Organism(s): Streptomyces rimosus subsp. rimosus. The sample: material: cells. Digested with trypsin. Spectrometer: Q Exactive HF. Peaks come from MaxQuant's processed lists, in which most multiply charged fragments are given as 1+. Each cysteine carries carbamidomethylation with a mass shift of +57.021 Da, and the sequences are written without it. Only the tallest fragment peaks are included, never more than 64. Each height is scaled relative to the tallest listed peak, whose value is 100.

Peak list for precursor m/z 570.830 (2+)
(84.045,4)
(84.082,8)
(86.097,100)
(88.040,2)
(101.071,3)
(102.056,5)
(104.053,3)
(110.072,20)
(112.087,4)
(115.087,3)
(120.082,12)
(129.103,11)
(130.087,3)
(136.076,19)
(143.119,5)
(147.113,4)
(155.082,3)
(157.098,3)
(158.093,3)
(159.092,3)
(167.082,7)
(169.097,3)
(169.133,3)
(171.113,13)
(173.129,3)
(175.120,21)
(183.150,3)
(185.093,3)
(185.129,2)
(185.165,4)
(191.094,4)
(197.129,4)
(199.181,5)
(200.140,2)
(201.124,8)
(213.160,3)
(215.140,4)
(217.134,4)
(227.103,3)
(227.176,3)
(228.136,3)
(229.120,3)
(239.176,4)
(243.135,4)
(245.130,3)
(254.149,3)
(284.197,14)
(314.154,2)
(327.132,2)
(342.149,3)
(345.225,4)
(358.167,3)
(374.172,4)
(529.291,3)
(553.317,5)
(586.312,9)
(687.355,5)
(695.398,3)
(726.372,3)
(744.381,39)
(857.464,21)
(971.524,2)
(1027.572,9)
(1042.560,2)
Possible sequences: {"IGLLGTGPWAR": "99%"}
Modifications: none | Elemental formula: C53H85N15O13 | Theoretical neutral mass: 1139.6451 Da | Backbone bonds with an ion: 8 of 10 | Source protein: 4-carboxy-2-hydroxymuconate-6-semialdehyde dehydrogenase (ligC, A0ABY3Z9C5) | Location: 7-17
Fragment annotation: 175.120 = y1; 529.291 = y4; 586.312 = y5; 687.355 = y6; 744.381 = y7; 857.464 = y8; 1027.572 = y10; 171.113 = b2; 284.197 = b3; 158.093 = y1-17; 726.372 = y7-18; 143.119 = a2; 155.082 = int(GP); 199.181 = int(LL-28); 227.176 = int(LL); 86.097 = L/I immonium; 112.087 = R-17 immonium; 159.092 = W immonium